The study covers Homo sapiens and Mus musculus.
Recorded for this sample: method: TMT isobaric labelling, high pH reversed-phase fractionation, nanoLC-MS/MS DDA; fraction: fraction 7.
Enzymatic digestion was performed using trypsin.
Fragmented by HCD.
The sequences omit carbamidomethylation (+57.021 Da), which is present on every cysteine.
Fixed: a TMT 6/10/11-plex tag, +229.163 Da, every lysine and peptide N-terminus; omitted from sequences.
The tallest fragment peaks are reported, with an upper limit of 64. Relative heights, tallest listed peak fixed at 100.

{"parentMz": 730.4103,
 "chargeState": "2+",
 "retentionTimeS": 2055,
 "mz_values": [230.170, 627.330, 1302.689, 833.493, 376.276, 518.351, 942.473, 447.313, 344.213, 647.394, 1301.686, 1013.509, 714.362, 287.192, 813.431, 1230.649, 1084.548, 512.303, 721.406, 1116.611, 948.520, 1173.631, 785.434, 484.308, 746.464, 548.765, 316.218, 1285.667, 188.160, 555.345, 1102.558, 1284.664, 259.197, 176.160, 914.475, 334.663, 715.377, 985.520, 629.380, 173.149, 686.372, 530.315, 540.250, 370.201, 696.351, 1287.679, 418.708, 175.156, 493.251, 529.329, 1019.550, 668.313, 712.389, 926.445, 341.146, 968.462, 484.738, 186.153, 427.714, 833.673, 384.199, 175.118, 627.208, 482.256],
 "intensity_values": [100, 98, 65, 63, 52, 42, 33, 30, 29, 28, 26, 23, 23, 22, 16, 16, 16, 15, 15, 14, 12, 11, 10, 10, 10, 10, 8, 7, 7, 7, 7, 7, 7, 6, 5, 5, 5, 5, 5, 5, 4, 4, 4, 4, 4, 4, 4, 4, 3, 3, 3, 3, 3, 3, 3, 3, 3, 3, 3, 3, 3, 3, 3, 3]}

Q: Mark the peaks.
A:
m/z 376.276: y1+ +K
m/z 447.313: y2+ +A
m/z 518.351: y3+ +A
m/z 647.394: y4+ +E
m/z 746.464: y5+ +V
m/z 833.493: y6+ +S
m/z 948.520: y7+ +D
m/z 1019.550: y8+ +A
m/z 1116.611: y9+ +P
m/z 1173.631: y10+ +G
m/z 287.192: b1+ +G
m/z 344.213: b2+ +G
m/z 512.303: b4+ +PA
m/z 627.330: b5+ +D
m/z 714.362: b6+ +S
m/z 813.431: b7+ +V
m/z 942.473: b8+ +E
m/z 1013.509: b9+ +A
m/z 1084.548: b10+ +A
m/z 629.380: y4-H2O+
m/z 696.351: b6-H2O+
m/z 259.197: a1+
m/z 316.218: a2+
m/z 484.308: a4+
m/z 686.372: a6+
m/z 785.434: a7+
m/z 914.475: a8+
m/z 985.520: a9+
m/z 721.406: precursor-H2O++
m/z 341.146: internal GPAD
m/z 230.170: cleaved tag

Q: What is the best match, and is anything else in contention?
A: GGPADSVEAAK (99%)